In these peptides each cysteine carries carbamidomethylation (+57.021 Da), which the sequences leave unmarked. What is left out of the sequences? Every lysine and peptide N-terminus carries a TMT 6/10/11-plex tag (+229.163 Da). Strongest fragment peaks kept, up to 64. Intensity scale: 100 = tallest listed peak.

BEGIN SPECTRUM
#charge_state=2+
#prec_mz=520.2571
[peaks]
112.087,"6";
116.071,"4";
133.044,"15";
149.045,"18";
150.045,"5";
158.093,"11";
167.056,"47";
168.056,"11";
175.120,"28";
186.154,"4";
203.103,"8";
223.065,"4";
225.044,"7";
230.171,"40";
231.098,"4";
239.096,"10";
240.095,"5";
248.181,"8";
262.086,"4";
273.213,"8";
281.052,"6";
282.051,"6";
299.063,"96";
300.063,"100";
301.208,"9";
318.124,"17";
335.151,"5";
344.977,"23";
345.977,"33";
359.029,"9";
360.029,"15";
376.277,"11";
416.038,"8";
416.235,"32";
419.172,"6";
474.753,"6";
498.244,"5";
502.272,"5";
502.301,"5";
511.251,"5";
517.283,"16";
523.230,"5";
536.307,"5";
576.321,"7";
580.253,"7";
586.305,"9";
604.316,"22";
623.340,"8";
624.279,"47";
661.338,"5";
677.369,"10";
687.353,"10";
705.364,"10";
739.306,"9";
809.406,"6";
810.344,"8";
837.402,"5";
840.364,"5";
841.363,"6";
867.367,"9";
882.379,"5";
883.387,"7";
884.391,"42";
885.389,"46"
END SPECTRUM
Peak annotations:
m/z 112.087: imm(R-NH3)
m/z 133.044: imm(C(cam))
m/z 158.093: y1-NH3
m/z 175.120: y1
m/z 230.171: intact tag
m/z 273.213: a1
m/z 301.208: b1
m/z 318.124: y2-NH3
m/z 335.151: y2
m/z 416.235: b2
m/z 419.172: y3-NH3
m/z 511.251: prec-H2O 2+
m/z 517.283: b3
m/z 523.230: y4
m/z 576.321: a4
m/z 586.305: b4-H2O
m/z 604.316: b4
m/z 624.279: y5
m/z 677.369: a5
m/z 687.353: b5-H2O
m/z 705.364: b5
m/z 739.306: y6
Sequences that fit:
1) AN[Deamidated]TSTCR (0.99)
Modified residues: deamidation on N2 | Calculated mass: 1038.4967 Da | Mass error: +2.8 ppm | Explained intensity: 34% | Backbone bonds with an ion: 6 of 6 | From protein: Reversion-inducing cysteine-rich protein with Kazal motifs (Reck, Q9Z0J1) | Protein's organism: Mus musculus

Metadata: Organism: Mus musculus. The sample: strain: C57BL/6J; material: pancreatic islets.